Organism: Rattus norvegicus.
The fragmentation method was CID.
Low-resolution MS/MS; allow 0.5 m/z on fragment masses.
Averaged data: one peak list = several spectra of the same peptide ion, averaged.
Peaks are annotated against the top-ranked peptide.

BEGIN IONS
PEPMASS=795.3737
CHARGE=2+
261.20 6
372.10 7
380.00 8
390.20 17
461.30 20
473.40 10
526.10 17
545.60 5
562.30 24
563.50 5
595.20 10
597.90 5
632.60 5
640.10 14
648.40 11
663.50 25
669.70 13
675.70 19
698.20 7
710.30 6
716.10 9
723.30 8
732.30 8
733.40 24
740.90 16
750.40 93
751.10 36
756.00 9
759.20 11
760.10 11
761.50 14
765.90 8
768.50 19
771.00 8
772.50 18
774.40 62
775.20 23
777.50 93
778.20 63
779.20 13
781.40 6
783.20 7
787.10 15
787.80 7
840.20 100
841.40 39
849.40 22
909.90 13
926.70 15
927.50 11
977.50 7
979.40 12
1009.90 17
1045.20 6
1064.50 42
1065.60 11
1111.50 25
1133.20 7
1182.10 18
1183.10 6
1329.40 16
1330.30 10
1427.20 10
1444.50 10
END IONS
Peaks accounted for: y2 (261.20), y3-H2O (372.10), b4-H2O (380.00), y3 (390.20), y4 (461.30), b5 (526.10), y5 (562.30), b6-H2O (595.20), y12++ (632.60), y6 (663.50), b7-H2O (723.30), y7-H2O (732.30), y7-NH3 (733.40), y7 (750.40), b8 (840.20), y8 (849.40), y9 (977.50), y10 (1064.50), y10 iso1 (1065.60), b11-H2O (1111.50), b13 (1329.40), b13 iso1 (1330.30)
Best hit: Q(pyro)QSAQSQVSTTAENK (very high, 99%)
Modifications: cyclisation to pyroglutamate on Q1
Explained intensity: 42%
Cleavages seen: 10 of 14